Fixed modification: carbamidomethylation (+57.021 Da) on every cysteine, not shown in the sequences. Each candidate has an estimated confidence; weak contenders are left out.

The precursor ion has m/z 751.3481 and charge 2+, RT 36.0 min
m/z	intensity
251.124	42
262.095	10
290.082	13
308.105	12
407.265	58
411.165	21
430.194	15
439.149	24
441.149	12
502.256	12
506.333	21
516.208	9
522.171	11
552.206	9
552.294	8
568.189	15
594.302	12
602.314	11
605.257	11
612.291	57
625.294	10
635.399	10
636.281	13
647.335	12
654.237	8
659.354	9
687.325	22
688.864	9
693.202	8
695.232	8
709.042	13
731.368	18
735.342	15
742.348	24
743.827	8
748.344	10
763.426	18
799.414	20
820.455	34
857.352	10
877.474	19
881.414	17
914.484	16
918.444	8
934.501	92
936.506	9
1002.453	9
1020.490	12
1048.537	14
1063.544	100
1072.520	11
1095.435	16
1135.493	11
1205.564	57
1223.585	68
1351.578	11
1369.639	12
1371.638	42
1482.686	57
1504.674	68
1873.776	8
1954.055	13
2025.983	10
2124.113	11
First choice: MFCEGGGEQVFLK (high, 99%)
Monoisotopic mass: 1500.6741 Da; Mass error: +5.0 ppm; Backbone bonds with an ion: 8 of 12; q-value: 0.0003; Protein: Heat shock protein HslJ (SAMN05444388_103260, A0A1M5KY07); Protein positions: 99-111; Peptide ends: one end was not made by the enzyme
Interpreted peaks:
mz,ion
407.27,y3 +FLK
506.33,y4 +V
763.43,y6 +EQ
820.46,y7 +G
877.47,y8 +G
934.50,y9 +G
1063.54,y10 +E
1223.59,y11 +C
612.29,y11^2+
439.15,b3 +MFC
568.19,b4 +E
1095.44,b10
1205.56,y11-H2O
251.12,a2
742.35,p-H2O^2+
290.08,internal CE
308.11,internal FC

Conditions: The material is from Flavobacterium johnsoniae. The peptides come from proteins digested with trypsin. The mass spectrometer used for acquisition was timsTOF Pro.